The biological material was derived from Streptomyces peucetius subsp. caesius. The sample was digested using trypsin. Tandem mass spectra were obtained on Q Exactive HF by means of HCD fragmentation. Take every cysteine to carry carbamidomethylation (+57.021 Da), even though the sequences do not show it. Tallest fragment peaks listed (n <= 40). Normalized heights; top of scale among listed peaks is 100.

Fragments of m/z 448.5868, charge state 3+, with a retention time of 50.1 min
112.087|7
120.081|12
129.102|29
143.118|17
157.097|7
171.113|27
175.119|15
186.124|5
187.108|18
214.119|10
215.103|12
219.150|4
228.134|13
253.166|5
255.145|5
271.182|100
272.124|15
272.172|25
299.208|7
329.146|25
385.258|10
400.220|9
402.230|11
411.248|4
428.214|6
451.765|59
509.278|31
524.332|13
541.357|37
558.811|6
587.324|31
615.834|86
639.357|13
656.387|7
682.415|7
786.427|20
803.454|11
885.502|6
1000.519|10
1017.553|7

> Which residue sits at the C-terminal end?
Arginine, i.e. R.

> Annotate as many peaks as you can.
{"y1 +R": 175.119, "y2 +P": 272.172, "y4 +LR": 541.357, "y4^2+": 271.182, "y5 +D": 656.387, "y6 +F": 803.454, "y6^2+": 402.230, "y7^2+ +V": 451.765, "y8 +D": 1017.553, "y8^2+": 509.278, "y9^2+ +V": 558.811, "y10^2+ +G": 587.324, "y11^2+ +G": 615.834, "b2 +LG": 171.113, "b3 +G": 228.134, "y2-17": 255.145, "y3-17": 411.248, "y4-17": 524.332, "y5-17": 639.357, "y6-17": 786.427, "y7-17": 885.502, "y8-17": 1000.519, "a2": 143.118, "internal GV-28": 129.102, "internal GV": 157.097, "internal VD-28": 187.108, "internal GGV": 214.119, "internal VD": 215.103, "internal GVD": 272.124, "internal GGVD": 329.146, "Imm-R-17": 112.087, "Imm-F": 120.081}

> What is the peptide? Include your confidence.
LGGVDVFDLRPR
Estimated probability: 99%
Alternatives: none close

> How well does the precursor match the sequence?
m/z calculated: 448.5859. Resulting error: +2.1 ppm.

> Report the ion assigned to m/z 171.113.
The signal at m/z 171.113 corresponds to b2, namely the first 2 residues (LG), charge 1+.